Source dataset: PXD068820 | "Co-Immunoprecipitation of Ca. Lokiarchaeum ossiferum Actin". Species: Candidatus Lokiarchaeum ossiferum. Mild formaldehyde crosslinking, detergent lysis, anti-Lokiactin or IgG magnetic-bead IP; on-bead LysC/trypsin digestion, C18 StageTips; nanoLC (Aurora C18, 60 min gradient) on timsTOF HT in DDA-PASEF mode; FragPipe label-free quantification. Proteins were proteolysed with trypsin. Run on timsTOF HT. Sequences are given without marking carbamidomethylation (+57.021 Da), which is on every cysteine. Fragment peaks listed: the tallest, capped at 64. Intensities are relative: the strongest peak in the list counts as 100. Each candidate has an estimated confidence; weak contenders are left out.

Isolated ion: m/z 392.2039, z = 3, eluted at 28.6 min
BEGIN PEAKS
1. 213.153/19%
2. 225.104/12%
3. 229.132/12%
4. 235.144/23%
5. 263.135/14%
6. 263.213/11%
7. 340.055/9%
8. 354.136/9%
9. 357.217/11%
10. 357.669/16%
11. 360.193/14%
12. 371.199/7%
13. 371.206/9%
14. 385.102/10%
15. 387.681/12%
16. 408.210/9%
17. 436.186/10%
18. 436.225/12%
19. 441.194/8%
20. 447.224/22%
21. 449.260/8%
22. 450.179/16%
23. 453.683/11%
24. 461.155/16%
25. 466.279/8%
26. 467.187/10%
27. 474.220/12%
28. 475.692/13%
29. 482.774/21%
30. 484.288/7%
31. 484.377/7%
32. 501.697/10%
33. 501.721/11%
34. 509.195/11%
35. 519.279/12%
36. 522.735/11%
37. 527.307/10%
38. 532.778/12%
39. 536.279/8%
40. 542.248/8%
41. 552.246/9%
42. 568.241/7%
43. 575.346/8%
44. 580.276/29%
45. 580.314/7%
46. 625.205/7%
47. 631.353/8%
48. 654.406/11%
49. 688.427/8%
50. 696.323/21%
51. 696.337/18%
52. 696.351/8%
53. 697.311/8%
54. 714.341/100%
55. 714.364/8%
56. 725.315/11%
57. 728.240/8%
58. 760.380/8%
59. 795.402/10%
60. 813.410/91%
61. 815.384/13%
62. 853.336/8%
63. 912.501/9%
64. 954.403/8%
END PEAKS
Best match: VYVVDDLHSK [fairly high]
Modified residues: none | Formula: C53H83N13O17 | Calculated mass: 1173.6030 Da | Share of listed intensity explained: 34% | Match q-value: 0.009 | Source protein: Phospholipase D-like domain-containing protein (NEF87_000212, A0ABY6HNF3) | Position in protein: 86-95 | Taxon: Candidatus Lokiarchaeum | Precursor neutral mass: 1173.590 Da | Order taken from the database: V1-Y2, H8-K10
Annotated peaks:
* 371.206 = y3+
* 484.288 = y4+
* 714.341 = y6+
* 357.669 = y6++
* 813.410 = y7+
* 263.135 = b2+
* 466.279 = y4-H2O+
* 696.337 = y6-H2O+
* 697.311 = y6-NH3+
* 795.402 = y7-H2O+
* 235.144 = a2+